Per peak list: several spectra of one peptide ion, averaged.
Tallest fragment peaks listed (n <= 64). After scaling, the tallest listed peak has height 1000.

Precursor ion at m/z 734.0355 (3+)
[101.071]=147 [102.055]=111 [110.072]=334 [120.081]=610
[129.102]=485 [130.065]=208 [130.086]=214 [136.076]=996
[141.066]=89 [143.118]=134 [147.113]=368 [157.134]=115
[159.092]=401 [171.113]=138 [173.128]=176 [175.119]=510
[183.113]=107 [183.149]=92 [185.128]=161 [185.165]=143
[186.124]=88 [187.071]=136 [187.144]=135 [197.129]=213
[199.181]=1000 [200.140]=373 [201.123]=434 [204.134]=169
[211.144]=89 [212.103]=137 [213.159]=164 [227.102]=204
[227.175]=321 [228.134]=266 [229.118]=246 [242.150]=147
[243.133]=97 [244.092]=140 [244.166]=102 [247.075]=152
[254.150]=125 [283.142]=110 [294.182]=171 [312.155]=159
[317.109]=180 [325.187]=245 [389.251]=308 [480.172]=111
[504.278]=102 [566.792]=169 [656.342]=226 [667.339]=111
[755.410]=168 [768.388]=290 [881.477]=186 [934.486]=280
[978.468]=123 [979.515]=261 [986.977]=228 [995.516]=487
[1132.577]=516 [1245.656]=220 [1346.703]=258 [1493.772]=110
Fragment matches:
110.072  imm(H)
120.081  imm(F)
136.076  imm(Y)
173.128  int(LS-CO)
175.119  y1
183.113  int(LS-H2O)
186.124  y3-H2O++
199.181  a2
200.140  int(NI-CO)
201.123  int(LS)
227.175  b2
228.134  int(NI)
229.118  int(DL)
389.251  y3
504.278  y4
566.792  y9++
667.339  y5
768.388  y6
881.477  y7
995.516  y8
1132.577  y9
1245.656  y10
1346.703  y11
1493.772  y12
Ranked matches: {"ILSDN[Deamidated]YFTLHNITYDLTR": "99%"}
Calculated mass: 2199.0848 Da; Explained intensity: 54%; Protein: GDP-mannose pyrophosphatase (nudK, P37128); Residues: 12-29

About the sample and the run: The analysed material came from Escherichia coli. Precursor fragmentation: HCD.